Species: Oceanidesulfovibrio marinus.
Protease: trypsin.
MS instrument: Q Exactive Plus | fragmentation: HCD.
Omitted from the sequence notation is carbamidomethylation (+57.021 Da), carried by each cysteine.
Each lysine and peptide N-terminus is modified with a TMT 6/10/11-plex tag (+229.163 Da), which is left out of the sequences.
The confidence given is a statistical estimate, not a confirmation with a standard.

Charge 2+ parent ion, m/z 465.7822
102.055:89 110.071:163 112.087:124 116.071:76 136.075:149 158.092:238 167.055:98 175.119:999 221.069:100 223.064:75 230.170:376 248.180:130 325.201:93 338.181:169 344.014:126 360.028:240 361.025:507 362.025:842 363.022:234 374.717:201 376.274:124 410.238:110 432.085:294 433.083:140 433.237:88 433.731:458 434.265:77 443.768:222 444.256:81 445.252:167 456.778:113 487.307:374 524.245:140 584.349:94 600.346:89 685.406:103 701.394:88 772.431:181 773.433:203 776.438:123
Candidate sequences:
#1 TGVPTAR | highly likely
Calculated mass: 929.5497 Da
Precursor error: +0.1 ppm
Species: Oceanidesulfovibrio marinus
Measured neutral mass: 929.550 Da
Cleavage: one end was not made by the enzyme
Order taken from the database: G2-V3, P4-T5
Assignments: imm R-NH3 = 112.09; y1-NH3 = 158.09; y1 = 175.12; intact tag = 230.17; y4 = 444.26; precursor-H2O^2+ = 456.78; b3 = 487.31; y6 = 600.35; b5 = 685.41